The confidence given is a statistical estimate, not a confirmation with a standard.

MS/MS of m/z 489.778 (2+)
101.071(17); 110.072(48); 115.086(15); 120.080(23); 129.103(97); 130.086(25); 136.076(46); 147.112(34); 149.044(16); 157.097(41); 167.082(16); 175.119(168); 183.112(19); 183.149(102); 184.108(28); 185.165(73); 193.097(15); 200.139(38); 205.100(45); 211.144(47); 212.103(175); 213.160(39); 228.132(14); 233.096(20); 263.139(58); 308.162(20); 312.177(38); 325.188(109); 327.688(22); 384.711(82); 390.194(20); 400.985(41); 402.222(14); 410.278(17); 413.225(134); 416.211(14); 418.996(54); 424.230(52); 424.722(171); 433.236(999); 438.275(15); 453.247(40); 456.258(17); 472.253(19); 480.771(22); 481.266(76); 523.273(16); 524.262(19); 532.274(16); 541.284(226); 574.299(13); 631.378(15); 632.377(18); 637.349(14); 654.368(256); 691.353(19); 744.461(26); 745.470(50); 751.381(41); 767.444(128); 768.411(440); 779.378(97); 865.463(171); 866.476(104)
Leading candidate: LPNLQTHR (0.99)
PTMs: none
Formula: C42H71N15O12
Neutral mass: 977.541 Da
Cleavage: one end was not made by the enzyme
Order taken from the database: none
Assigned peaks:
m/z 433.24: y7^2
m/z 768.41: y6
m/z 654.37: y5
m/z 541.28: y4
m/z 212.10: internal-PN
m/z 424.72: y7-17^2
m/z 865.46: y7
m/z 175.12: y1
m/z 413.23: y3
m/z 325.19: b3
m/z 183.15: a2
m/z 384.71: y6^2
m/z 481.27: prec-17^2
m/z 424.23: y7-18^2
m/z 110.07: imm. H
m/z 211.14: b2
m/z 751.38: y6-17
m/z 453.25: internal-PNLQ
m/z 312.18: y2
m/z 184.11: internal-PN-28
m/z 327.69: y5^2
m/z 480.77: prec-18^2
m/z 308.16: b3-17
m/z 691.35: internal-PNLQTH
m/z 524.26: y4-17
m/z 410.28: a4
m/z 101.07: imm. Q
m/z 523.27: y4-18
m/z 438.28: b4
m/z 637.35: y5-17

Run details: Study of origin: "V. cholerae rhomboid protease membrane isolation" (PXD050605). organism=Vibrio cholerae O1 biovar El Tor str. N16961. The sample was digested using trypsin. The instrument was Orbitrap Fusion Lumos.